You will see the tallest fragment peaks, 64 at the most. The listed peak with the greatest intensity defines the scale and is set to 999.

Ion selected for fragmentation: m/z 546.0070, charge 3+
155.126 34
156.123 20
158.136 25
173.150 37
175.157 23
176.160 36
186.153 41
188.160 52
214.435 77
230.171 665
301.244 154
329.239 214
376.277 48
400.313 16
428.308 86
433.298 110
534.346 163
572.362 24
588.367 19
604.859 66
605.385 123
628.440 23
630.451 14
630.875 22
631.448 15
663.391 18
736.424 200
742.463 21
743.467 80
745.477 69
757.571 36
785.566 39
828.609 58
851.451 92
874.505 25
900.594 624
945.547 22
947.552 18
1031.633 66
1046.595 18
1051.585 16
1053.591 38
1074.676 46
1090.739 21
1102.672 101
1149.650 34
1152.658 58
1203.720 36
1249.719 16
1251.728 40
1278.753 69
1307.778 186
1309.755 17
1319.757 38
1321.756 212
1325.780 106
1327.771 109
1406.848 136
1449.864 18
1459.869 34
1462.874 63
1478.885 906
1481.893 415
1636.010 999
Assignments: 376.277 is y1; 433.298 is y2; 534.346 is y3; 605.385 is y4; 736.424 is y5; 851.451 is y6; 604.859 is y7^2; 1307.778 is y8; 329.239 is b1; 428.308 is b2; 785.566 is b3; 900.594 is b4; 1031.633 is b5; 1102.672 is b6; 1203.720 is b7; 630.875 is b8^2; 301.244 is a1; 400.313 is a2; 757.571 is a3; 1074.676 is a6; 1636.010 is p; 572.362 is int. VK[TMT6plex]D; 230.171 is intact tag
Ranking:
1) [TMT6plex]-VVK[TMT6plex]DMATGK[TMT6plex], probability 0.99
Precursor mass error: -0.4 ppm
Cleavages seen: 8 of 8
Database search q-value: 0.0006
Measured neutral mass: 1634.999 Da

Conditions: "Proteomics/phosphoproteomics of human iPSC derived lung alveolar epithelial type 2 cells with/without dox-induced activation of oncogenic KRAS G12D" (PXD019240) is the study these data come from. The sample under study is from Homo sapiens. Sample conditions: strain: iPSC line with NKX2-1 GFP and SFTPC tdTomato reporters; material: iPSC-derived alveolar epithelial type 2 cells; genotype: doxycycline-inducible KRAS G12D in AAVS1; extract: whole proteome; tmt mix: doxycycline vs vehicle. The peptides come from proteins digested with trypsin. MS used: Q Exactive HF-X. Note that fragments of known charge are reported as if singly charged.